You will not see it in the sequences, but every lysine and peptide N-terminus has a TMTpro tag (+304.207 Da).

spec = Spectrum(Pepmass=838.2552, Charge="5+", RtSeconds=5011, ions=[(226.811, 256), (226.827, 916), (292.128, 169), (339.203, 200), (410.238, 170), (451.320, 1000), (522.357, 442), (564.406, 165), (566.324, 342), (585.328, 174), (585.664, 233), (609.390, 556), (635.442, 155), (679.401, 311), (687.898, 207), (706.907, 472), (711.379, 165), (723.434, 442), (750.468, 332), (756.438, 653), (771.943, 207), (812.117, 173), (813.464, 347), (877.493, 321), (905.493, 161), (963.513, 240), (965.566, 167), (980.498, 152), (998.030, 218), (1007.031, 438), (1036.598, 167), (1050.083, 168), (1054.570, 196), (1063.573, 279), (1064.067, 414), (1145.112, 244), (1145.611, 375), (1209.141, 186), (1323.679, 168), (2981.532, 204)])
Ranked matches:
* NFIEGDKVNQGDSLYQIDPAPLQAELNSAK	99%
Modified residues: only the fixed ones
Molecular formula: C167[13C]21H299N41[15N]6O59
Precursor error: +0.7 ppm
Share of listed intensity explained: 73%
Cleavages seen: 20 of 29
Precursor neutral mass: 4186.240 Da
Stretches of unproven order: N1-F2, E4-D6, G11-D12, I17-D18, P19-A20, P21-Q23, E25-L26
Matched peaks: 451.320 y1; 756.438 b8^2; 609.390 y3; 706.907 b7^2; 522.357 y2; 723.434 y4; 1007.031 b13^2; 1064.067 b14^2 M+1; 1145.611 b15^2 M+1; 813.464 b9^2; 566.324 b2; 877.493 b10^2; 679.401 b3; 1063.573 b14^2; 1145.112 b15^2; 963.513 b12^2; 998.030 b13-18^2; 771.943 y12^2; 687.898 y10^2; 339.203 internal PLQ; 1054.570 b14-18^2; 1209.141 b16^2; 410.238 internal APLQ; 292.128 internal YQ; 1036.598 y7; 965.566 y6; 980.498 b6

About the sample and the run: Enzyme: trypsin. Which instrument? Orbitrap Fusion Lumos.